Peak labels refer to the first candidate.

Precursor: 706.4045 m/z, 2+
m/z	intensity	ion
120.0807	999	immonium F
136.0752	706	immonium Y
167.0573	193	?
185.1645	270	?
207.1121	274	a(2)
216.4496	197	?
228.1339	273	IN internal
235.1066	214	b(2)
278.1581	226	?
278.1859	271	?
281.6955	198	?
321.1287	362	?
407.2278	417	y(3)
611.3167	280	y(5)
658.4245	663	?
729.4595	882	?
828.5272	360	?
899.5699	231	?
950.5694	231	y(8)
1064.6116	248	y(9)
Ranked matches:
* FSINLLIGFPYK: 0.90
Elemental formula: C71H106N14O16 | Calculated mass: 1410.7911 Da | Precursor mass error: +2.4 ppm | Intensity explained: 49% | Backbone bonds with an ion: 5 of 11 | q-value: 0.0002 | Order taken from the database: F1-S2, G8-F9, P10-K12

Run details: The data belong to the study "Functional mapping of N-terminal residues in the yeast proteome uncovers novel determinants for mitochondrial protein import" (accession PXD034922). The analysed material came from Saccharomyces cerevisiae. Recorded for this sample: strain: BY4741; material: cells; genotype: ARD1-protein A tagged; treatment: bait Ard1p (NatA); extract: IgG affinity purification of translating ribosomes (sel-TRAP). The digesting enzyme was trypsin. Data were collected with HCD fragmentation on Q Exactive.